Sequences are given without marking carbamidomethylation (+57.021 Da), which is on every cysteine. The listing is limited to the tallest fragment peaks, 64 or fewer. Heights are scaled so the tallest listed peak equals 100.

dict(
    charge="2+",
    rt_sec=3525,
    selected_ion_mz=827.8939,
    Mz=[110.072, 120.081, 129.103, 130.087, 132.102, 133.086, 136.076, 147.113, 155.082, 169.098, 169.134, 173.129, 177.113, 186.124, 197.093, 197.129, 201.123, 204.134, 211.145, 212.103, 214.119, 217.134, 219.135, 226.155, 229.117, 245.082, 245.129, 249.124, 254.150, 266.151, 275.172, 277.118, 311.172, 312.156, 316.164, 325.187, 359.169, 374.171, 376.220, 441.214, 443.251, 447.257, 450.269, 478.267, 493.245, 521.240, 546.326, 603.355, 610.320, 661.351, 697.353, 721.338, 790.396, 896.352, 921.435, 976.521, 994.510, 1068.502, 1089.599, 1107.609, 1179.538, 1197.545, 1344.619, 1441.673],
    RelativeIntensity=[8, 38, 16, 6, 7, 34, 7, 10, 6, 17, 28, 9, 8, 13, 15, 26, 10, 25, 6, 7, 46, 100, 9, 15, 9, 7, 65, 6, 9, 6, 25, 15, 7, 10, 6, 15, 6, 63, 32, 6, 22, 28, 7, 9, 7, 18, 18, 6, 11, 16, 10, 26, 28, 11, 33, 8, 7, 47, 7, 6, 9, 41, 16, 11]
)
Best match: VNPFEFMEDVATAGK (99%)
Calculated monoisotopic mass: 1653.7709 Da
Precursor mass error: +1.4 ppm
Share of listed intensity explained: 69%
Backbone bonds with an ion: 13 of 14
Protein: Ribonucleoside-diphosphate reductase small chain 2 (RNR4, P49723)
Protein's organism: Saccharomyces cerevisiae
Precursor neutral mass: 1653.773 Da
Cleavage: one end was not made by the enzyme
Stretches of unproven order: V1-N2
Peak annotations: 120.081 (Imm-F) | 129.103 (y1-H2O) | 130.087 (y1-NH3) | 147.113 (y1) | 186.124 (a2) | 197.093 (b2-NH3) | 204.134 (y2) | 212.103 (internal-NP) | 214.119 (b2) | 217.134 (internal-PF-CO) | 245.129 (internal-PF) | 249.124 (internal-FE-CO) | 275.172 (y3) | 277.118 (internal-FE) | 311.172 (b3) | 359.169 (internal-NPF) | 374.171 (internal-PFE) | 376.220 (y4) | 441.214 (b4-NH3) | 447.257 (y5) | 521.240 (internal-PFEF) | 546.326 (y6) | 661.351 (y7) | 721.338 (y13++) | 790.396 (y8) | 921.435 (y9) | 1068.502 (y10) | 1179.538 (y11-H2O) | 1197.545 (y11) | 1344.619 (y12) | 1441.673 (y13)

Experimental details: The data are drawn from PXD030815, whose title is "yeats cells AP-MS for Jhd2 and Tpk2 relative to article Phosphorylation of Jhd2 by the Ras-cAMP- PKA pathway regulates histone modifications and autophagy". Source species: Saccharomyces cerevisiae. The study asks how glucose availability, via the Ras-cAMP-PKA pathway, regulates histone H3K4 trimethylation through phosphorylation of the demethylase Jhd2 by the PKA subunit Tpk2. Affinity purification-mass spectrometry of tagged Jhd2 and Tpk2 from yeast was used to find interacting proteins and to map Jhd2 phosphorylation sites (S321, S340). Sample conditions: material: affinity-purified protein complexes from cell lysate; medium: YPD rich medium; time: grown to OD600 1.0; extract: anti-FLAG or IgG bead affinity purification, on-bead trypsin digest. Digestion enzyme: trypsin. Spectra were recorded on Q Exactive HF using HCD fragmentation.